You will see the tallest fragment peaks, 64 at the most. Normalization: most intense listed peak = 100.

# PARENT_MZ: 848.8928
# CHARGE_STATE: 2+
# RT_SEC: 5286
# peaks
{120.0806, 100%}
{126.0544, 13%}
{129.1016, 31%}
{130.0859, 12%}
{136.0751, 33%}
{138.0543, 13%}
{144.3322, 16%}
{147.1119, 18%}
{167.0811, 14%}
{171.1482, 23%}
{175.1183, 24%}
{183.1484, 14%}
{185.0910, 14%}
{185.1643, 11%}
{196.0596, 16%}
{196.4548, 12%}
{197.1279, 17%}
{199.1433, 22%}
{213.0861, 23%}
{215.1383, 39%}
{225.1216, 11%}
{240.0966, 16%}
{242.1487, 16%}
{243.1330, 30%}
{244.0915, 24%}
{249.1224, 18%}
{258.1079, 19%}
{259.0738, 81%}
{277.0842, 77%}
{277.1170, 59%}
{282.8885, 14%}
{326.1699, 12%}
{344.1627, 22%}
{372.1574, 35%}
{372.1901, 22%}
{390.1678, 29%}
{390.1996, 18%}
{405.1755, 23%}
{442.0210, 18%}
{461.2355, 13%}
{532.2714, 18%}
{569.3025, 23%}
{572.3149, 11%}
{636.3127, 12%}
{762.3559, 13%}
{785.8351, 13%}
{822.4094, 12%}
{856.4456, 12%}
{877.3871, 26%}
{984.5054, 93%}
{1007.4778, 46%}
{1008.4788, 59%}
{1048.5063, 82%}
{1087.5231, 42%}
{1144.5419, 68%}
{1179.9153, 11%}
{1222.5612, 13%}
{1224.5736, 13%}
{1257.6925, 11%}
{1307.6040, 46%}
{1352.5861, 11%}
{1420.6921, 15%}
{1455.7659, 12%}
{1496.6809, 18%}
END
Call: EM(ox)IYGPLDTEAAQDK
Estimated confidence: 99%
Modifications: oxidation on M2; Theoretical neutral mass: 1695.7662 Da; Precursor error: +2.9 ppm; Cleavages seen: 10 of 14; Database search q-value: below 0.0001; Protein match: HD domain-containing protein (LOC115585098, A0A671W516); Protein positions: 138-152; Order taken from the database: E1-M2, P6-L7, T9-E10, Q13-D14
Peak annotations: y1-H2O = 129.1016 | y1-NH3 = 130.0859 | immonium Y = 136.0751 | y1 = 147.1119 | b2-CH4SO = 213.0861 | b2-H2O = 259.0738 | b2 = 277.0842 | b3-CH4SO = 326.1699 | b3-H2O = 372.1574 | y3-H2O = 372.1901 | b3 = 390.1678 | y3 = 390.1996 | y4 = 461.2355 | y5 = 532.2714 | y7 = 762.3559 | y8 = 877.3871 | y10 = 1087.5231 | y11 = 1144.5419 | y13 = 1420.6921

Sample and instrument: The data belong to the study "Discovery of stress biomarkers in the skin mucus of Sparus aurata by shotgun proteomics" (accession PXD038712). The material is from Sparus aurata. Recorded for this sample: material: skin mucus; treatment: repeated net-handling. The digestion used trypsin. The data come from Q Exactive.